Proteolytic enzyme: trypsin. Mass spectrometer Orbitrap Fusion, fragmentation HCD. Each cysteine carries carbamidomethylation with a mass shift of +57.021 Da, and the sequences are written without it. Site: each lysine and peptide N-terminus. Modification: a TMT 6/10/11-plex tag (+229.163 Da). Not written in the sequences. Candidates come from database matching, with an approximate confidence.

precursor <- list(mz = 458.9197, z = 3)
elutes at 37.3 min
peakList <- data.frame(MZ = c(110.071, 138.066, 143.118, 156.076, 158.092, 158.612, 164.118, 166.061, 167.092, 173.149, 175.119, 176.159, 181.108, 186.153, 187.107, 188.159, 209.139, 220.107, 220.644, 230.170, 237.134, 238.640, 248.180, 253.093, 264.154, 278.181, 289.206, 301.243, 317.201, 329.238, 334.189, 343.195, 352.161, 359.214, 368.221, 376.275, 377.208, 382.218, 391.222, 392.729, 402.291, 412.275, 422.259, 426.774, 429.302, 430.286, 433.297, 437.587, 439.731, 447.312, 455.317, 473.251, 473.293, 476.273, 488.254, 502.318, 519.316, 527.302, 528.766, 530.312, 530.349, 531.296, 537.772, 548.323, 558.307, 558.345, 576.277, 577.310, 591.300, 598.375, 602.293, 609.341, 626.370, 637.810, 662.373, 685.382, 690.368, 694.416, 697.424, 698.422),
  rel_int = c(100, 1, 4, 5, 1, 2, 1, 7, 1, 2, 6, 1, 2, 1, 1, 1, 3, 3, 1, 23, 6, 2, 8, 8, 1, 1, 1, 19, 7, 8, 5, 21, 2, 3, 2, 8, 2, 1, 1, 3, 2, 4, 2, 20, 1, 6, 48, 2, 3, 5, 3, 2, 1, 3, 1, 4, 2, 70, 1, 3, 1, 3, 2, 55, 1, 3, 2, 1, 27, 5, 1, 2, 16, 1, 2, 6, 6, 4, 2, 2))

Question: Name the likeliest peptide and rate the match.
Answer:
1) VM[Oxidation]DVHDGK 99%

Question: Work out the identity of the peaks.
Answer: imm(H) 110.071; b3-CH4SO 527.302; y3 548.323; y2 433.297; b3 591.300; intact tag 230.170; y4^2 343.195; a1 301.243; b4-CH4SO 626.370; y1 376.275; b1 329.238; int. HD 253.093; b4 690.368; int. VH 237.134; y4 685.382; y4-H2O^2 334.189; b2-CH4SO 412.275; int. VH-CO 209.139; y5^2 392.729; b2 476.273; y3-H2O 530.312; y3-NH3 531.296; parent-CH4SO^3 437.587; a4 662.373; int. DVH 352.161

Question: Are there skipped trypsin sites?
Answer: There are none.

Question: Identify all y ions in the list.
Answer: y1, y2, y3, y4 and y5.